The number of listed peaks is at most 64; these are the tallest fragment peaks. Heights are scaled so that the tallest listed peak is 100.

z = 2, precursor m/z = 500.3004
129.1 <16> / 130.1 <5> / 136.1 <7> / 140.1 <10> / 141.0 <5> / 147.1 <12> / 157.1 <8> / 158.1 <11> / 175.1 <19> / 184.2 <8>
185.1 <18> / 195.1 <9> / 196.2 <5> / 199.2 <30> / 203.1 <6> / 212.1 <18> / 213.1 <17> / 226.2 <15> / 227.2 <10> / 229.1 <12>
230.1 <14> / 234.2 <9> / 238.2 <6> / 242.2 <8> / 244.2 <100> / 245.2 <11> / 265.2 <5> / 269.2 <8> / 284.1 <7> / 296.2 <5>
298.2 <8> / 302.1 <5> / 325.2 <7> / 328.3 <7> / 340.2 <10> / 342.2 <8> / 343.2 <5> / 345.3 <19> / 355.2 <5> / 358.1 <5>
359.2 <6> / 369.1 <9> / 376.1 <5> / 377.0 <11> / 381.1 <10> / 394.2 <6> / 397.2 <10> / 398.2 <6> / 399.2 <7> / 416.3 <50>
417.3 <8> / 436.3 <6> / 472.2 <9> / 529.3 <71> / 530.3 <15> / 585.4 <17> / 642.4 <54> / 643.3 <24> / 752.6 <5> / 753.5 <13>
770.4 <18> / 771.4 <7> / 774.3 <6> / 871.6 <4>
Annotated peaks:
129.1: b2
157.1: y1-H2O
158.1: y1-NH3
175.1: y1
212.1: b3-H2O
230.1: b3
265.2: y5 2+
328.3: y3-NH3
340.2: b4-H2O
345.3: y3
358.1: b4
399.2: y4-NH3
416.3: y4
417.3: y4 M+1
436.3: y8 2+
529.3: y5
530.3: y5 M+1
642.4: y6
643.3: y6 M+1
752.6: y7-H2O
753.5: y7-NH3
770.4: y7
771.4: y7 M+1
871.6: y8
Proposed peptide: AGTQLLAGLR
Reliability: 0.90
Formula: C43H78N14O13 | Mass error: -1.0 ppm | Stretches of unproven order: A1-G2, G8-L9

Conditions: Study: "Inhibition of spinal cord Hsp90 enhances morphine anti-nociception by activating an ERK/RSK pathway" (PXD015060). Taxonomy: Mus musculus. MS used: Orbitrap Fusion Lumos. MS2 resolution: low (0.5 m/z tolerance).